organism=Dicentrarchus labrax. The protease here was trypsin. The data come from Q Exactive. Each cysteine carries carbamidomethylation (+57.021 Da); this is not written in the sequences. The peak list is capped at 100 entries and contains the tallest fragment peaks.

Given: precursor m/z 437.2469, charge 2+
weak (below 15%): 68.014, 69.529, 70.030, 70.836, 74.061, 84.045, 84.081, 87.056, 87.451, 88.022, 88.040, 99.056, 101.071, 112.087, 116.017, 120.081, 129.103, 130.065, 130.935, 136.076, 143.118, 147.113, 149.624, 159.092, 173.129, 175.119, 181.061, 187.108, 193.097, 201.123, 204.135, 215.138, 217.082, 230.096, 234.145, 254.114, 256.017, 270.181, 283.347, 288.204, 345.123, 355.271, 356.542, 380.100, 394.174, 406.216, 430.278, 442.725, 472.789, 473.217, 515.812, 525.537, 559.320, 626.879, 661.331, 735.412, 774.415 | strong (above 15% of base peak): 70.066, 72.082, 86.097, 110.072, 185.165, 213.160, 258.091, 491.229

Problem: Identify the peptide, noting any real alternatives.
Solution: VLGIPCSK
How sure: very high, 99%

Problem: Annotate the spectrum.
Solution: 70.07 imm P; 72.08 imm V; 84.08 imm K-NH3; 86.10 imm L/I; 129.10 y1-H2O; 147.11 y1; 185.17 a2; 213.16 b2; 230.10 PC-CO internal; 234.15 y2; 258.09 PC internal; 270.18 b3; 345.12 PCS internal; 394.17 y3; 473.22 y4-H2O; 491.23 y4; 661.33 y6; 774.42 y7

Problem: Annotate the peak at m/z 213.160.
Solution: Assignment for m/z 213.160: b2, i.e. the first 2 residues (VL), charge 1+.

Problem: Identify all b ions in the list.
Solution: b2 and b3.

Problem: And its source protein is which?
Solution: Xanthine dehydrogenase/oxidase (A0A8C4EW54), residues 1037 to 1044 (not unique: other genes encoding it, 4).